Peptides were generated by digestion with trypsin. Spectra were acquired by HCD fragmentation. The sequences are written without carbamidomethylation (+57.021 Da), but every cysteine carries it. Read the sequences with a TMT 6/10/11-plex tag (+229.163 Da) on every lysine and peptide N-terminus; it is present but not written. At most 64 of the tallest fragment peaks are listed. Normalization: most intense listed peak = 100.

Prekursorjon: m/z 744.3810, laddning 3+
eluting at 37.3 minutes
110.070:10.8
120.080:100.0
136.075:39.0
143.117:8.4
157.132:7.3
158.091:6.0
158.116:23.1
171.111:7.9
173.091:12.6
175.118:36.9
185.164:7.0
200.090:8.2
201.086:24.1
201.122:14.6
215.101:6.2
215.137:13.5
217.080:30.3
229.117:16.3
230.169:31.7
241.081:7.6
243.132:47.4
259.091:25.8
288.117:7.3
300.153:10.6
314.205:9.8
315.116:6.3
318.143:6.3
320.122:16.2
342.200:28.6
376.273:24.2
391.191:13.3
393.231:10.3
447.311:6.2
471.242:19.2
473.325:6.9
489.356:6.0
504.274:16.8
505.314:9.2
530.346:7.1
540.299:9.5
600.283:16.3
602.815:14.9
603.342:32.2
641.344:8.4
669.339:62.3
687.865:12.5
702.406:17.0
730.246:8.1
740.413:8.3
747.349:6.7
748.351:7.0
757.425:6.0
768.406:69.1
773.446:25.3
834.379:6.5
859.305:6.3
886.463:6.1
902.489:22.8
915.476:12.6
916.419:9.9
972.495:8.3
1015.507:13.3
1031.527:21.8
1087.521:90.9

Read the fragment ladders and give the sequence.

Converting the precursor at m/z 744.3810 (3+) to neutral mass gives 2230.121 Da.

y ladder, read from the C-terminal end, beginning with water plus a proton (19.018):
y1 175.118: +156.100 = R
y3 391.191: +216.073 = maybe D + T, or E + S; order not shown
y4 504.274: +113.083 = L/I
y5 603.342: +99.068 = V
y6 702.406: +99.064 = V
y7 773.446: +71.040 = A
y8 902.489: +129.043 = E
y9 1031.527: +129.038 = E
Last y ion to whole peptide (MH+): 1199.60 = residues left unassigned

For the b series, read from the N-terminus and start from a proton (1.007):
b1 393.231: +392.224 = Y with the terminal +229.16
b2 540.299: +147.068 = F
b3 669.339: +129.040 = E
b4 768.406: +99.067 = V
b5 915.476: +147.070 = F
b6 972.495: +57.019 = G
b7 1087.521: +115.026 = D

b 1087.521 plus y 1031.527 differs from the neutral mass plus two protons by 113.09 = L/I

So far the sequence reads YFEVFGDLEEAVVL<gap 216.073>R, with masses in place of the unread parts. Any L could be I.

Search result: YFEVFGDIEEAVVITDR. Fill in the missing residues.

TD weighs 216.075, for the gap of 216.073.
Its calculated mass is 2230.136 Da, and the precursor gives 2230.121.

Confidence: 99%
Annotated peaks: imm F 120.08 | imm Y 136.08 | int AV-CO 143.12 | y1-NH3 158.09 | int AV 171.11 | int EA-CO 173.09 | y1 175.12 | int EA 201.09 | int EV-CO 201.12 | int IT 215.14 | int TD 217.08 | int EV 229.12 | whole tag 230.17 | int EE-H2O 241.08 | int IE 243.13 | int EE 259.09 | int EAV 300.15 | int VIT 314.21 | int FGD 320.12 | y3 391.19 | b1 393.23 | y4 504.27 | b2 540.30 | y5 603.34 | a3 641.34 | b3 669.34 | y6 702.41 | a4 740.41 | b4 768.41 | y7 773.45 | y8 902.49 | b5 915.48 | b6 972.50 | y9 1031.53 | b7 1087.52